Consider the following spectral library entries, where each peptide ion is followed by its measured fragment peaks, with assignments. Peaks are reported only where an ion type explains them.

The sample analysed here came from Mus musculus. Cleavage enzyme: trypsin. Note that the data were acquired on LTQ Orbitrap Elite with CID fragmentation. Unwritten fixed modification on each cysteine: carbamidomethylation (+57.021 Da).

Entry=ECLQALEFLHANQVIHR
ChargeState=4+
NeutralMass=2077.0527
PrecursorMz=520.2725
#peak_mz|int|Annotation
157.135|39|int. AL-CO
175.120|21|y1
185.129|29|int. AL
213.137|15|y3^2+
242.151|170|int. LQ
272.071|594|b2-H2O
290.082|42|b2
312.180|79|y2
314.171|22|int. ALE
325.516|17|y8^3+
363.211|16|y9^3+
385.156|649|b3-H2O
402.183|90|int. CLQ
412.234|223|y10^3+
419.240|35|y7^2+
425.264|417|y3
448.005|166|y15^4+
448.256|147|y15^4+ M+1
455.248|394|y11^3+
461.239|16|int. ALEF
487.770|158|y8^2+
488.012|18|y16^4+
492.943|943|y12^3+
513.211|65|b4-H2O
515.771|112|parent-H2O^4+
516.021|118|parent-NH3^4+
516.271|144|parent-NH3^4+ M+1
516.621|18|y13^3+
516.957|21|y13^3+ M+1
524.333|94|y4
531.224|14|b4
544.312|128|y9^2+
559.309|861|y14^3+
584.253|586|b5-H2O
597.004|881|y15^3+
602.263|78|b5
609.336|24|y10-NH3^2+
617.847|440|y10^2+
673.363|153|y11-H2O^2+
673.862|155|y11-H2O^2+ M+1
682.369|999|y11^2+
693.365|22|parent^3+
697.337|161|b6-H2O
715.349|21|b6
738.911|118|y12^2+
766.432|25|y6
768.873|36|b13-H2O^2+
774.430|167|y13^2+
777.876|113|b13^2+
826.381|43|b7-H2O
829.946|59|y14-NH3^2+
837.472|26|y7
844.389|18|b7
Estimated probability: 0.99

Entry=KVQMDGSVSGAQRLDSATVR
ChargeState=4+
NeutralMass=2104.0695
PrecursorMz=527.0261
#peak_mz|int|Annotation
356.231|24|b3
364.677|24|b7-H2O^2+
373.681|22|b7^2+
375.237|54|y3
391.884|36|y11^3+
414.209|339|b8-H2O^2+
420.895|417|y12^3+
423.214|210|b8^2+
446.275|23|y4
448.897|66|b13^3+
453.918|75|y13^3+
457.726|101|b9-H2O^2+
459.268|25|y8^2+
466.729|458|b9^2+
486.236|96|b10-H2O^2+
486.591|41|b14^3+
486.925|49|b14^3+ M+1
495.243|48|b10^2+
501.934|12|y15^3+
514.288|63|y9-H2O^2+
523.294|27|y9^2+
530.760|29|b11^2+
533.307|69|y5
549.810|36|y10-H2O^2+
553.945|26|b16^3+
558.811|194|y10^2+
578.316|155|y11-H2O^2+
584.294|15|b5-H2O
587.323|687|y11^2+
594.788|19|b12^2+
611.305|16|b18^3+
621.835|248|y12-H2O^2+
630.839|999|y12^2+
648.338|92|y6
659.317|16|b6
671.372|19|y13-H2O^2+
671.875|21|y13-H2O^2+ M+1
672.843|53|b13^2+
680.374|34|y13^2+
728.344|101|b7-H2O
746.352|159|b7
761.414|18|y7
786.899|24|b15^2+
827.412|35|b8-H2O
845.421|231|b8
932.455|24|b9
Estimated probability: 0.99

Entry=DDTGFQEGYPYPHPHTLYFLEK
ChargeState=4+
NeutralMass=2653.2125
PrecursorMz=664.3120
#peak_mz|int|Annotation
231.061|29|b2
332.110|34|b3
371.121|19|b4-H2O
518.190|33|b5-H2O
536.199|70|b5
547.954|392|y13^3+
548.288|435|y13^3+ M+1
574.309|12|y9^2+
602.304|40|y14^3+
606.798|53|y20^4+
607.050|61|y20^4+ M+1
607.299|92|y20^4+ M+2
621.316|46|y15^3+
646.247|23|b6-H2O
691.367|86|y11^2+
707.018|89|y17^3+
756.041|39|y18^3+
756.373|76|y18^3+ M+1
772.904|19|y12^2+
775.047|142|y19^3+
808.729|163|y20^3+
809.063|292|y20^3+ M+1
812.424|15|y13-H2O^2+
812.917|22|y13-NH3^2+
821.427|876|y13^2+
821.927|999|y13^2+ M+1
832.312|168|b8-H2O
850.322|129|b8
902.954|26|y14^2+
903.455|32|y14^2+ M+1
931.474|30|y15^2+
995.376|100|b9-H2O
995.985|12|y16^2+
996.361|62|b9-NH3
1013.387|71|b9
Estimated probability: 0.99

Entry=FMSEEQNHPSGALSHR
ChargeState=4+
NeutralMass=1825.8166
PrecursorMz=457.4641
#peak_mz|int|Annotation
251.122|235|a2
279.117|133|b2
312.180|12|y2
399.211|43|y3
412.724|34|y8^2+
444.891|18|y12^3+
487.902|13|y13^3+
516.912|925|y14^3+
517.246|999|y14^3+ M+1
538.276|20|y10^2+
560.591|80|y15^3+
602.304|22|y11^2+
649.270|37|b12-H2O^2+
657.823|14|y12-H2O^2+
658.276|24|b12^2+
666.826|115|y12^2+
Estimated probability: 0.99